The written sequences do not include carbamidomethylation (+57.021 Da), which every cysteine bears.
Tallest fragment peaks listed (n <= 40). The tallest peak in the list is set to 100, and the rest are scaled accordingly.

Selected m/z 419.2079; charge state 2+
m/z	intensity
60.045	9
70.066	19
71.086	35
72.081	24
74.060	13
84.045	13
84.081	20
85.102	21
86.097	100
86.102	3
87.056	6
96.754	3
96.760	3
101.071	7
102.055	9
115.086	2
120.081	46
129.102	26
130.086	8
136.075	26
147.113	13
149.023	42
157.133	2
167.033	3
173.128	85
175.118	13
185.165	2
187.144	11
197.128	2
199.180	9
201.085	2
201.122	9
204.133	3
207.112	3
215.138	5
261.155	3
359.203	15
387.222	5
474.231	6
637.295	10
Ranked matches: {"SIYDSPR": 0.95}
Mods: none
Calculated mass: 836.4028 Da
Source protein: Uncharacterized protein (TRIADDRAFT_59872, B3S6N8)
Observed mass: 836.401 Da
Peaks accounted for:
* 175.118 = y1 +R
* 359.203 = y3 +SP
* 474.231 = y4 +D
* 637.295 = y5 +Y
* 201.122 = b2 +SI
* 60.045 = a1
* 173.128 = a2
* 70.066 = Imm-P
* 86.097 = Imm-L/I
* 136.075 = Imm-Y

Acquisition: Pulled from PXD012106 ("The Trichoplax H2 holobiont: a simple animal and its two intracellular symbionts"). The specimen is from Trichoplax sp. H2. Sample conditions: material: whole animals. The sample was digested using trypsin. Acquisition: HCD on Q Exactive.